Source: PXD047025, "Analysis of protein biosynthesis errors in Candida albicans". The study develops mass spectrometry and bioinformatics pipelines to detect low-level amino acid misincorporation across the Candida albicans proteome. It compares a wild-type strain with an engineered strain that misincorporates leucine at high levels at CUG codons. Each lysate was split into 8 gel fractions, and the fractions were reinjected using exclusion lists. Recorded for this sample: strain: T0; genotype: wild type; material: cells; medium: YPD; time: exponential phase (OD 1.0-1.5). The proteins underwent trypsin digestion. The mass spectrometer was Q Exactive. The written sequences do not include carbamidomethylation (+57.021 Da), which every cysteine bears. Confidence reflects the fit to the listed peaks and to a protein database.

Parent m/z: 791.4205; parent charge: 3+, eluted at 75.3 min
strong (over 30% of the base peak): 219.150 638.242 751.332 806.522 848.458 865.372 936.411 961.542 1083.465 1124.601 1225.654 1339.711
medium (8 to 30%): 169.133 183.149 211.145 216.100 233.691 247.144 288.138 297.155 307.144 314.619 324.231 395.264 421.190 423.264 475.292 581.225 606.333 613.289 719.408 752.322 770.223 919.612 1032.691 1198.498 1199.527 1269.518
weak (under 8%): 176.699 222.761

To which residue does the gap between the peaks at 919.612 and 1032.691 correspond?
The distance between the peaks is 113.079, which fits the residue mass of leucine or isoleucine (L/I), 113.084.

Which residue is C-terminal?
K (lysine).

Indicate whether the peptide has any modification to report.
None.

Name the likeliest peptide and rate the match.
* VKPIIAPSILAADFANLGCNCK	99%

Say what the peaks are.
| m/z | ion |
|---|---|
| 307.14 | y2 +CK |
| 421.19 | y3 +N |
| 581.23 | y4 +C |
| 638.24 | y5 +G |
| 751.33 | y6 +L |
| 865.37 | y7 +N |
| 936.41 | y8 +A |
| 1083.47 | y9 +F |
| 1198.50 | y10 +D |
| 1269.52 | y11 +A |
| 806.52 | b8 |
| 919.61 | b9 +I |
| 1032.69 | b10 +L |
| 211.15 | b2-17 |
| 324.23 | internal PII |